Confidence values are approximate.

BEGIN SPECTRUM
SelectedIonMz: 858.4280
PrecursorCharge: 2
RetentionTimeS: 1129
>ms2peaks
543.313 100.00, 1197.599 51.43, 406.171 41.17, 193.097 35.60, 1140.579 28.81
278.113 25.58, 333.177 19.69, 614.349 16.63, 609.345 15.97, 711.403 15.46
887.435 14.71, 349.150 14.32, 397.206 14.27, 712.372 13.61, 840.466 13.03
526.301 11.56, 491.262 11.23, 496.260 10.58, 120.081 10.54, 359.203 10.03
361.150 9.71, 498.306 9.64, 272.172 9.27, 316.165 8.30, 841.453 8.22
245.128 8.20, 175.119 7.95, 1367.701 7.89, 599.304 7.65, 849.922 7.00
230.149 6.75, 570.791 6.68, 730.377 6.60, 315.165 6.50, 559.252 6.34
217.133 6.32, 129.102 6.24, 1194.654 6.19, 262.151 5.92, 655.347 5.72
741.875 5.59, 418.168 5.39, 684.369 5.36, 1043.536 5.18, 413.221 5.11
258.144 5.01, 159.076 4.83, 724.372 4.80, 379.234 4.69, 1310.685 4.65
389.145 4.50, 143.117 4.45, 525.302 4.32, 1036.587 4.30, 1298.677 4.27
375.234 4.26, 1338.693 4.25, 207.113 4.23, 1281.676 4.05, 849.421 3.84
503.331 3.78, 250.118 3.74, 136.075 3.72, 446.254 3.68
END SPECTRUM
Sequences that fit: {"(+57.02)-YGAGIGPGVYDIHSPR": "70%"}
Neutral mass: 1714.841 Da
Fragment ions:
ion	m/z
imm Y	136.075
y1	175.119
a1	193.097
a2	250.118
y2	272.172
b2	278.113
b3	349.150
y3	359.203
b4	406.171
y4	496.260
y10(2+)	570.791
y11(2+)	599.304
y5	609.345
y6	724.372
precursor-H2O(2+)	849.421
precursor-NH3(2+)	849.922
y7	887.435
y10	1140.579
y11	1197.599
y12	1310.685
y13	1367.701

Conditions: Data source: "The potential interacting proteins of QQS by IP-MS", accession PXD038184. The sample was obtained from Arabidopsis thaliana. The study looks for proteins that interact with QQS during Arabidopsis pollen development. Anther proteins from wild type and from plants overexpressing tagged QQS (35S:QQS-Flag or 35S:QQS-GFP) at flower stages 12-15 were immunoprecipitated with anti-Flag or GFP-Trap beads and analysed by mass spectrometry. The sample: material: anthers; time: flower stage 12-15; extract: immunoprecipitate. For digestion, trypsin was used. Note that the data were acquired on LTQ with HCD fragmentation.